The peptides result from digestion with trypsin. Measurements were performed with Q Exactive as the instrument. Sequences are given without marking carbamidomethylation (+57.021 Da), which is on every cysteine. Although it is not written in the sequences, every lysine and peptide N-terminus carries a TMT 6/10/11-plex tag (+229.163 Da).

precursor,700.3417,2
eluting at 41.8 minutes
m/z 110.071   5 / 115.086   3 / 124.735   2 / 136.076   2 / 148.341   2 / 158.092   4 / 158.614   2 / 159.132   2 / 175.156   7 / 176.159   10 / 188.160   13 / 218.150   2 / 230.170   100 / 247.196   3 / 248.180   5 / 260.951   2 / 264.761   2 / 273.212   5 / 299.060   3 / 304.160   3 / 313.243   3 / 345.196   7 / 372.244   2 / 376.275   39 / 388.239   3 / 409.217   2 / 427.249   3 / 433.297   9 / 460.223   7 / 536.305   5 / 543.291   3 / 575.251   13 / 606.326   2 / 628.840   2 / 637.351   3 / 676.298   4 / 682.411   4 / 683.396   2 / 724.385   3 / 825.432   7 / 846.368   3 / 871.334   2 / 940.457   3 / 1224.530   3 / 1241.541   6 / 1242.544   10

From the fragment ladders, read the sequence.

The precursor ion (m/z 700.3417, charge 2+) has a neutral mass of 1398.669 Da.

y ladder (C-terminus first), start = water + proton (19.018):
y1 376.275: +357.257 = K(+229.16)
y2 536.305: +160.030 = C(+57.02)
y3 637.351: +101.046 = T
y4 724.385: +87.034 = S
y5 825.432: +101.047 = T
y6 940.457: +115.025 = D
The gap from the last y ion to the whole peptide (MH+) is 459.22, which corresponds to perhaps D + D, after taking off the terminal +229.16

b series, read from the N-terminus, beginning at a proton (1.007):
b1 345.196: +344.189 = D with the terminal +229.16
b2 460.223: +115.027 = D
b3 575.251: +115.028 = D
b4 676.298: +101.047 = T

Matched to DDDTSTCK, 1398.670 Da calc.

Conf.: 99%
Fragment matches:
ion	m/z
y1 +K	376.275
y2 +C	536.305
y3 +T	637.351
y4 +S	724.385
y5 +T	825.432
y6 +D	940.457
b1 +D	345.196
b2 +D	460.223
b3 +D	575.251
b4 +T	676.298
b6-H2O	846.368
intact tag	230.170